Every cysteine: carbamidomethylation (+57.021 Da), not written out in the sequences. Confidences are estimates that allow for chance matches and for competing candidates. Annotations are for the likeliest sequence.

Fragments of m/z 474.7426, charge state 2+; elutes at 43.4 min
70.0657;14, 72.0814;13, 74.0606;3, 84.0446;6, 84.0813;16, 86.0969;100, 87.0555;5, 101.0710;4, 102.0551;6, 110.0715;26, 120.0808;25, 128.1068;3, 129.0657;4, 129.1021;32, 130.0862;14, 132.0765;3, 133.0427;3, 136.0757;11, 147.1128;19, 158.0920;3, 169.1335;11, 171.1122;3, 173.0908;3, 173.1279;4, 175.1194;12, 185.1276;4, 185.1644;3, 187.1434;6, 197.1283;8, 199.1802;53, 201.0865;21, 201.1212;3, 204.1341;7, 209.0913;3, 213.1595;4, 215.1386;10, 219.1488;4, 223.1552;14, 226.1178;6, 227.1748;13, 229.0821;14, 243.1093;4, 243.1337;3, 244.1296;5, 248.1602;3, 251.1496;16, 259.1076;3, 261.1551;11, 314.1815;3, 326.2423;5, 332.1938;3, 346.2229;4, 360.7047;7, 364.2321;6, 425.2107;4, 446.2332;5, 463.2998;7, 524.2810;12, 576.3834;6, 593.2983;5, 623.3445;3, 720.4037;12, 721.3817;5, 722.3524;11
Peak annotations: y1 at 175.1194, y5 at 623.3445, y6 at 720.4037, y6++ at 360.7047, b2 at 229.0821, b4 at 425.2107, b5 at 524.2810, y1-NH3 at 158.0920, b6-H2O at 593.2983, a2 at 201.0865, immonium P at 70.0657, immonium V at 72.0814, immonium Y at 136.0757
Best hit: [+26.0157]-SDPVVSYR
Confidence: 65%
Competing matches: anything else [35%]
Observed mass: 947.471 Da

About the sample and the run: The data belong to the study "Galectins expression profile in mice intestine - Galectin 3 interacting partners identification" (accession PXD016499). This sample is of Mus musculus origin. Sample details: strain: C57BL/6; material: jejunum enterocytes. Digestion of the proteins employed trypsin. Precursors were fragmented using HCD.